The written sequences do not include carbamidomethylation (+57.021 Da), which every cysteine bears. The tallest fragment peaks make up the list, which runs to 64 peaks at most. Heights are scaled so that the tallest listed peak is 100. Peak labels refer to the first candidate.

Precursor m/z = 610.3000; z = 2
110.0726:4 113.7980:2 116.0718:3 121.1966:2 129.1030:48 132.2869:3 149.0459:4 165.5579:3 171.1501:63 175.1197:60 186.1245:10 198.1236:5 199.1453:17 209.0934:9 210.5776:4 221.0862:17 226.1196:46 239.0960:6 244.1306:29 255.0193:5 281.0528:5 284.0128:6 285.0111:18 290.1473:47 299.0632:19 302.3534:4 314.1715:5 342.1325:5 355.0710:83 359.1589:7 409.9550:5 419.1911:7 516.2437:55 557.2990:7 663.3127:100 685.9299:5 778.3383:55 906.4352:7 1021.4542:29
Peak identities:
  175.1197 y1 +R
  290.1473 y2 +D
  419.1911 y3 +E
  516.2437 y4 +P
  663.3127 y5 +F
  778.3383 y6 +D
  906.4352 y7 +K
  1021.4542 y8 +D
  199.1453 b2 +VV
  314.1715 b3 +D
  557.2990 b5 +KD
  171.1501 a2
  244.1306 DK internal
  342.1325 PED internal
  359.1589 DKD internal
Peptide call: VVDKDFPEDR
Estimated confidence: 0.90
Mods: none
Precursor mass error: -2.1 ppm
Cleavages seen: 8 of 9

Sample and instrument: Derived from Homo sapiens. Fragmentation was done with HCD.